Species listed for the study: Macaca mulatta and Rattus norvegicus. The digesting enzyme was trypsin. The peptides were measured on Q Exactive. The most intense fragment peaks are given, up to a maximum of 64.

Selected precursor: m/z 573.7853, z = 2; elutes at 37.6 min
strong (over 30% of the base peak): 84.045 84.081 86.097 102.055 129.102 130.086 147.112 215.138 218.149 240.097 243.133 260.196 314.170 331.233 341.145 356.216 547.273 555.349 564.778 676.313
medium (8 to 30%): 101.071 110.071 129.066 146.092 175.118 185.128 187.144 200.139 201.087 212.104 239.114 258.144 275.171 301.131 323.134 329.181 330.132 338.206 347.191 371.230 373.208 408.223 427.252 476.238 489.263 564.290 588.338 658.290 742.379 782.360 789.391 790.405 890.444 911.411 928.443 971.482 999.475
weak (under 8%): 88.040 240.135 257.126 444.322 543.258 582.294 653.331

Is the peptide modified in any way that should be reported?
The answer is no.

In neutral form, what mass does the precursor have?
1145.556 Da = 2 × (m/z − 1.00728).

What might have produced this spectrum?
* QQTLEAEEAK	99%

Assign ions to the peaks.
129.10: y1-H2O+; 147.11: y1+; 218.15: y2+; 84.08: imm. K-NH3; 86.10: imm. L/I; 243.13: internal LE; 314.17: internal LEA; 676.31: y6+; 547.27: y5+; 130.09: y1-NH3+; 84.05: imm. E-H2O; 564.78: precursor-H2O++; 341.15: b3-NH3+; 102.06: imm. E; 240.10: b2-NH3+; 215.14: internal TL; 890.44: y8+; 789.39: y7+; 101.07: a1+; 200.14: y2-H2O+; 201.09: internal EA; 347.19: y3+; 911.41: b8-H2O+; 239.11: b2-H2O+; 187.14: internal TL-CO; 329.18: y3-H2O+; 782.36: b7-H2O+; 476.24: y4+; 257.13: b2+